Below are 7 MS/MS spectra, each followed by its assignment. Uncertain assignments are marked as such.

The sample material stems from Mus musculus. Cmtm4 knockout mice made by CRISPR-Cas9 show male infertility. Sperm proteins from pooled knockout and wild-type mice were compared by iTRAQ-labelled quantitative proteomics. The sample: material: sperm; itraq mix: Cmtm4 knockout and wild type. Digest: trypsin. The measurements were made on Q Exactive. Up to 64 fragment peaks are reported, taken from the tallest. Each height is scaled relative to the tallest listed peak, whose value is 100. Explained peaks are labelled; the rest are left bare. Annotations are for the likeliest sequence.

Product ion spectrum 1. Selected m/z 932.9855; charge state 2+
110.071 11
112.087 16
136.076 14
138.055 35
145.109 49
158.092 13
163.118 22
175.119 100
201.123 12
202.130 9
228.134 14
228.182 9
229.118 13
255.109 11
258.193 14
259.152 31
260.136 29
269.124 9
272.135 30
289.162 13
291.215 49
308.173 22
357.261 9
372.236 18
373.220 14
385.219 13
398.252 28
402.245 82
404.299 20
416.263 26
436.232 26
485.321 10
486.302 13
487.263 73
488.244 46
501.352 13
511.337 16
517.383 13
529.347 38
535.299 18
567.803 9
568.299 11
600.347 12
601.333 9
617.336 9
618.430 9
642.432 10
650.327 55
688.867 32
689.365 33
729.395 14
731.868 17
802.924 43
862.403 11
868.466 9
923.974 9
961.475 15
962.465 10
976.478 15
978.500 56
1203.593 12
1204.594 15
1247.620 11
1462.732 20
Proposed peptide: no reliable match
Precursor neutral mass: 1863.956 Da

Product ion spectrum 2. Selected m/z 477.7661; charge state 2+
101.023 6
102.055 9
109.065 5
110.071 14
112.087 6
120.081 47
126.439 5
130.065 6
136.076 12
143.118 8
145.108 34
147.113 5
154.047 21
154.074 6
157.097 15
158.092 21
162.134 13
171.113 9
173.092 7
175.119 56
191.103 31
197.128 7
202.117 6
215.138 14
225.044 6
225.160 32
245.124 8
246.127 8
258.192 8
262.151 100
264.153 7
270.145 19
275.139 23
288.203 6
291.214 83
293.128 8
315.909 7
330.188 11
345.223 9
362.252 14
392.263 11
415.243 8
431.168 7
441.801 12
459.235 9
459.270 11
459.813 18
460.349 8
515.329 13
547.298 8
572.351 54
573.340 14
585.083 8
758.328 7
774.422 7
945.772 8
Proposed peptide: unidentified
Precursor neutral mass: 953.518 Da

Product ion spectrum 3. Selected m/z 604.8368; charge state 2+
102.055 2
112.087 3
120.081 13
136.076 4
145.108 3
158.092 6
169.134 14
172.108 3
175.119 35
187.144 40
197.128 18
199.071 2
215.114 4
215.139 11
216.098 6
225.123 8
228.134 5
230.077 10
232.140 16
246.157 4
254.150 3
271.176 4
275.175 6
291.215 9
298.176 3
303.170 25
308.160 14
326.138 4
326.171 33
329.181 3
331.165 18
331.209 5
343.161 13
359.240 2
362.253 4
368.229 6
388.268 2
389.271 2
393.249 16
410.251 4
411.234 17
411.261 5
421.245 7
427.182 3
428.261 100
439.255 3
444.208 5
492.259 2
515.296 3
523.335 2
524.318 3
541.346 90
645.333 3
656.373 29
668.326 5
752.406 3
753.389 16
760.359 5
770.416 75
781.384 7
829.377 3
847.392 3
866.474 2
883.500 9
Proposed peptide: none found
Precursor neutral mass: 1207.659 Da

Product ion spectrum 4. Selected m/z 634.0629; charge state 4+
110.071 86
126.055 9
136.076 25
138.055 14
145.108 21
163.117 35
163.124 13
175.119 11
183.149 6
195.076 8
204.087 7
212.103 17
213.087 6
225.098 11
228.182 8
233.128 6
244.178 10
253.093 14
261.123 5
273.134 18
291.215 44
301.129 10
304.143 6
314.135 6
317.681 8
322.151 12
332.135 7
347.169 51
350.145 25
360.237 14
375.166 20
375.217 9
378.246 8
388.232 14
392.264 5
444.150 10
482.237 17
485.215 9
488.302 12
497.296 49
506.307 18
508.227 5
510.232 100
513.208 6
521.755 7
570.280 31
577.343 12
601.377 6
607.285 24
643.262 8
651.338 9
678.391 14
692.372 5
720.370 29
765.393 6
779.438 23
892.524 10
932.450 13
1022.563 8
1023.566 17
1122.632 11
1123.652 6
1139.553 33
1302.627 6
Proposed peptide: unidentified
Precursor neutral mass: 2532.222 Da

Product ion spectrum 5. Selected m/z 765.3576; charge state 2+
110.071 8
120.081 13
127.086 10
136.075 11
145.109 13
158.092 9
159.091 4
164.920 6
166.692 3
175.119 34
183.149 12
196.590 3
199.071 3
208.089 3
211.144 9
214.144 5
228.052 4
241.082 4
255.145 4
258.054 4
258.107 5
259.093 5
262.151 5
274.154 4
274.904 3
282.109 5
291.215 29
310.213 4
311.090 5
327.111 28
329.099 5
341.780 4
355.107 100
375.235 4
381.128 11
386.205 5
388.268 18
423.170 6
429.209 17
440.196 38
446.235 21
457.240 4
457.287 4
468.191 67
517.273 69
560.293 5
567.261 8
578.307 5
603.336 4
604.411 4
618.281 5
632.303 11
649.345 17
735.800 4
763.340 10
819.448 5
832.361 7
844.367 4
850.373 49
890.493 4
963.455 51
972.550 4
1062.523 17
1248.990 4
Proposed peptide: no confident match
Precursor neutral mass: 1528.701 Da

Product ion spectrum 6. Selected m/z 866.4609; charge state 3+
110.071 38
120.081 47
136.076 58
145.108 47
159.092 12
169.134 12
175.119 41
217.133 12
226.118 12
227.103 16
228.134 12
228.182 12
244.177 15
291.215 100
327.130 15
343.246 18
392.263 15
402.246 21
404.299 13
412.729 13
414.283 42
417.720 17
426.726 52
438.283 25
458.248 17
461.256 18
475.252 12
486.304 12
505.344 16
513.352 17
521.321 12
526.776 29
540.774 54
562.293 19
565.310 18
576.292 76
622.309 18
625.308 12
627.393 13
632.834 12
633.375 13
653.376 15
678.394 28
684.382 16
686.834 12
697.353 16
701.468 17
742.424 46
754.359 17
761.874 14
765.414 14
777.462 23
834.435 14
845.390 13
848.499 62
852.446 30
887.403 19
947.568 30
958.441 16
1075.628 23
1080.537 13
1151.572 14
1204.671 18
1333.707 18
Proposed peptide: unidentified
Precursor neutral mass: 2596.361 Da

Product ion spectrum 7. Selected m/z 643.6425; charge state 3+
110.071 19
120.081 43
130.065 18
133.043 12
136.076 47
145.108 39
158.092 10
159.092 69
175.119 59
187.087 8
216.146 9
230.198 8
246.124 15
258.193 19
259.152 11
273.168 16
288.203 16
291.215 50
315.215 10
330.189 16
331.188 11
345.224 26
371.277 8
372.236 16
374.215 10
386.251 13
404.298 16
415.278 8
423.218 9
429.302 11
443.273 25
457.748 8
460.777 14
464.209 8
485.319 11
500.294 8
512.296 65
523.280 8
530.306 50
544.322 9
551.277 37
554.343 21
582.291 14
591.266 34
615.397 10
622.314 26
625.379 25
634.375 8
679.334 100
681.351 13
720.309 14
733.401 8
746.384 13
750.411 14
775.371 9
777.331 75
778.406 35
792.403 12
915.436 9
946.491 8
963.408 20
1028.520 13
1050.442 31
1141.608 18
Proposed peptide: no reliable match
Precursor neutral mass: 1927.906 Da